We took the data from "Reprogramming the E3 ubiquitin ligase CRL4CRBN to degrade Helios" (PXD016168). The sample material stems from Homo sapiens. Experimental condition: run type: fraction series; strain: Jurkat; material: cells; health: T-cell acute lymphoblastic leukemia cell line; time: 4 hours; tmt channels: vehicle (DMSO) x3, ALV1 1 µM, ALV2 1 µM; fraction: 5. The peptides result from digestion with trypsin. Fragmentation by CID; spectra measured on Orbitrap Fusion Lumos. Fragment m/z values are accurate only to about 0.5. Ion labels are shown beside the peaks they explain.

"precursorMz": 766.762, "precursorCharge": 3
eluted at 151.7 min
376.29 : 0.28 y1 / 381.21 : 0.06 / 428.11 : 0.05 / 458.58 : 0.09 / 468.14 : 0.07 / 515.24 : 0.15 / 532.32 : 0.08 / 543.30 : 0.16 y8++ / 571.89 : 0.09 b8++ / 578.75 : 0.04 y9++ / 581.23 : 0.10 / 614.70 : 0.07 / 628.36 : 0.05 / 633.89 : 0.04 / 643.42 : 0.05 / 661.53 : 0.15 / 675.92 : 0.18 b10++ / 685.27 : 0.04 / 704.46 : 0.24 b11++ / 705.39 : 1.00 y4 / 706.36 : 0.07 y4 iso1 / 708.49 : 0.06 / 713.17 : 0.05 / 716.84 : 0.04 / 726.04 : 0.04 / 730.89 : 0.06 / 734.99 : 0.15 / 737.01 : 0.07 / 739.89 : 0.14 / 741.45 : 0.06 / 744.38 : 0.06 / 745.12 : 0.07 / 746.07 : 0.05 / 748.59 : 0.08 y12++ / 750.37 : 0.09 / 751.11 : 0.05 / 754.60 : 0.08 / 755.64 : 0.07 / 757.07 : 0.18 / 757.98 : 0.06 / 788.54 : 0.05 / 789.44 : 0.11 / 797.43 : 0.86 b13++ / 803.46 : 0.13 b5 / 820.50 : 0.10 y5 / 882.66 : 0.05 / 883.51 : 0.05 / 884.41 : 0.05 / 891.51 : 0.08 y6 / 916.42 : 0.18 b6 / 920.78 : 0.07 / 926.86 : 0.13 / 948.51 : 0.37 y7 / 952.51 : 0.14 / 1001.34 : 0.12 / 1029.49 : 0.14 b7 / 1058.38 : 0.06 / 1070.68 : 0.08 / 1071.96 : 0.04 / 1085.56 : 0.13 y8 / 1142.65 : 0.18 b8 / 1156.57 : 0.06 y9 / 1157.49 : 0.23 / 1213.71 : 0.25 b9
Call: (+229.16)-TQLC(+57.02)ALLLAHGADPTMK(+229.16) - 0.99
Modified residues: a TMT 6/10/11-plex tag on the N-terminus, carbamidomethylation on C4 and a TMT 6/10/11-plex tag on K17; Chemical formula: C95[13C]8H174N24[15N]2O28S2; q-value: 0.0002; Species: Homo sapiens